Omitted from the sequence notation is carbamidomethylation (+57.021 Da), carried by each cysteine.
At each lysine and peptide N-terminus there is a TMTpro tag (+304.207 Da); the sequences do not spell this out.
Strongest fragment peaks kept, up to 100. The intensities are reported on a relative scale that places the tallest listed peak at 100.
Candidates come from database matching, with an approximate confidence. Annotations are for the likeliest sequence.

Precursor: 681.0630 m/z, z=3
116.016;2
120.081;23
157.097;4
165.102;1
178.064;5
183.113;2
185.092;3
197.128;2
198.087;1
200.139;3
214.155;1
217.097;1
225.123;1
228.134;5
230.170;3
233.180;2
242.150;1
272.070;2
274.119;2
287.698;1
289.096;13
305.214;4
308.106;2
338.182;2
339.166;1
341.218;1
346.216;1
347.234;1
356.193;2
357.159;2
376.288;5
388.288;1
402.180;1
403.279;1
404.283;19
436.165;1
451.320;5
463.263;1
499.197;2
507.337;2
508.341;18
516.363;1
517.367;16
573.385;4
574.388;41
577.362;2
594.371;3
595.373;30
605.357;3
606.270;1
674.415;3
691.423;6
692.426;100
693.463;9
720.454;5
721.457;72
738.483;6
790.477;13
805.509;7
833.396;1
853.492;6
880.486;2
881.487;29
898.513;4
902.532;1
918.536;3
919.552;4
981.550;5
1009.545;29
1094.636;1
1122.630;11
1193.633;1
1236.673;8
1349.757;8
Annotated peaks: y1 = 451.320 | y2 = 508.341 | y3 = 595.373 | y4 = 692.426 | y5 = 805.509 | y6 = 919.552 | b1 = 404.283 | b2 = 517.367 | b3 = 574.388 | b4 = 721.457 | b5 = 881.487 | b6 = 1009.545 | b7 = 1122.630 | b8 = 1236.673 | b9 = 1349.757 | y3-H2O = 577.362 | y4-H2O = 674.415 | y6-NH3 = 902.532 | a1 = 376.288 | a4 = 693.463 | a5 = 853.492 | a6 = 981.550 | a7 = 1094.636 | internal-PS-CO = 157.097 | internal-PS = 185.092 | internal-LN-CO = 200.139 | internal-QL-CO = 214.155 | internal-LN = 228.134 | internal-QL = 242.150 | internal-CQ = 289.096 | internal-FC = 308.106 | internal-LNL = 341.218 | internal-QLN = 356.193 | internal-CQL = 402.180 | internal-FCQ = 436.165 | imm(F) = 120.081 | cleaved tag = 305.214
Plausible peptides:
- VLGFCQLNLPSGK (99%)
PTMs: only the fixed ones | Formula: C80[13C]14H155N19[15N]4O24S | Intensity explained: 84% | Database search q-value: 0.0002 | Protein: Sodium/potassium-transporting ATPase subunit alpha-2 (Atp1a2, P06686) | Species: Rattus norvegicus | Precursor neutral mass: 2040.167 Da

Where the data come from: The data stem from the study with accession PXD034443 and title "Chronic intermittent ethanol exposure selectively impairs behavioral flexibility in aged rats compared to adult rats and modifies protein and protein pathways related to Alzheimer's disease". The sample originates from Rattus norvegicus. Sample details: material: hippocampus; time: young adult (8 weeks old at start); tmt mix: ethanol gavage and water gavage rats; fraction: 23. The digest was prepared with trypsin. Mass spectrometer: Q Exactive HF.